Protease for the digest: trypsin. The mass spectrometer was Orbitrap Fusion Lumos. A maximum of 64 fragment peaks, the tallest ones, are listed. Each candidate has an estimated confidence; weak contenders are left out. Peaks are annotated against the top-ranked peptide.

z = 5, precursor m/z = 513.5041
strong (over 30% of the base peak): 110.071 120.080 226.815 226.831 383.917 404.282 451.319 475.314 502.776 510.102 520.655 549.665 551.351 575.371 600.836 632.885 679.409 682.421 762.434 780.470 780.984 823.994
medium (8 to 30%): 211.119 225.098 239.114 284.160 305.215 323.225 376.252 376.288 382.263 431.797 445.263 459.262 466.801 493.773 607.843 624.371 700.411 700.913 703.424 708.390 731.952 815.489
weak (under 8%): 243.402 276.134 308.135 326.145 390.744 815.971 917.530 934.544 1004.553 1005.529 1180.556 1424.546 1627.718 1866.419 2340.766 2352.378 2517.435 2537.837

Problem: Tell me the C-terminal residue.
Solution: It is arginine (R).

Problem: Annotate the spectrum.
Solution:
immonium H 110.071
immonium F 120.080
int. TH-CO 211.119
int. HS 225.098
int. TH 239.114
int. FQ 276.134
int. SPV 284.160
tag ion 305.215
int. THS-H2O 308.135
int. THS 326.145
a1 376.288
y3 2+ 382.263
y7 3+ 383.917
b1 404.282
y4 2+ 431.797
b5 2+ 459.262
y5-NH3 2+ 466.801
y5 2+ 475.314
b6-H2O 2+ 493.773
b6 2+ 502.776
p-NH3 5+ 510.102
y11 3+ 520.655
y12 3+ 549.665
b2 551.351
y7 2+ 575.371
b8 2+ 600.836
y8-NH3 2+ 624.371
y8 2+ 632.885
b3 679.409
y9 2+ 682.421
y10 2+ 731.952
y12-NH3 2+ 815.489
y12 2+ 823.994
b6 1004.553

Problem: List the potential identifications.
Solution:
  (tmtpro)-VFQTHSPVVDSISVK(tmtpro)RR [0.99]

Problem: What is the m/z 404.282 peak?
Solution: That peak, m/z 404.282, is b1: the first residue (V), charge 1+.

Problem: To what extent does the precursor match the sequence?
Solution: That is an error of -2.0 ppm, since the calculated m/z is 513.5051.

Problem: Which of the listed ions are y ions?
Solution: y3, y4, y5, y7, y8, y9, y10, y11 and y12.

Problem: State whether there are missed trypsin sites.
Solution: 2 (after K15 and R16).